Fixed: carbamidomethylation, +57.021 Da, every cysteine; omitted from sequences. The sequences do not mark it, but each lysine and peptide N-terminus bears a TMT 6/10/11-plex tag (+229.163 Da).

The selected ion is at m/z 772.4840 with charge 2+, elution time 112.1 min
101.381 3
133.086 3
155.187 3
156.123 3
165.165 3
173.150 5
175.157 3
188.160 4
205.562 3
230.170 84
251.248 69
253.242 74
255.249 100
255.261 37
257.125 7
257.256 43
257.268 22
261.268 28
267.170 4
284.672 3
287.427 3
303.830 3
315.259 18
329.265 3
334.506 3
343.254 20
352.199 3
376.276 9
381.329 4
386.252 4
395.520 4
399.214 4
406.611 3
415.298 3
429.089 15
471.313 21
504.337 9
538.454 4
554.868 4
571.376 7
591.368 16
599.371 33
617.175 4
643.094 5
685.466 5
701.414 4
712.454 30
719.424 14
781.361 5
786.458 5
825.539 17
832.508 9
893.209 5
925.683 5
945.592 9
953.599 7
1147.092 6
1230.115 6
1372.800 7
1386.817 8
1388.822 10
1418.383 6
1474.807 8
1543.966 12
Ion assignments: {"y1": 376.276, "y2": 504.337, "y3": 591.368, "y4": 719.424, "y5": 832.508, "y6": 945.592, "b1": 343.254, "b2": 471.313, "b3": 599.371, "b4": 712.454, "b5": 825.539, "b6": 953.599, "y4-H2O": 701.414, "a1": 315.259, "a3": 571.376, "precursor": 1543.966, "tag ion": 230.170}
Best hit: IQQLIQSQK
Est. probability: 0.99
Competing matches: none
Modified residues: only the fixed ones; Chemical formula: C63[13C]8H124N16[15N]2O19; Theoretical neutral mass: 1542.9499 Da; Error: +2.3 ppm; Share of listed intensity explained: 36%; Order not shown by the fragments: none

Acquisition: Source species: Cyprinodon variegatus. The sample: run type: fraction series; material: liver; sex: male; TMT mix: 5 ethinyl estradiol 100 ng/L pools and 5 solvent control (DMSO) pools; time: 7 days exposure. Peptides were generated by digestion with trypsin. Instrument | LTQ Orbitrap Elite.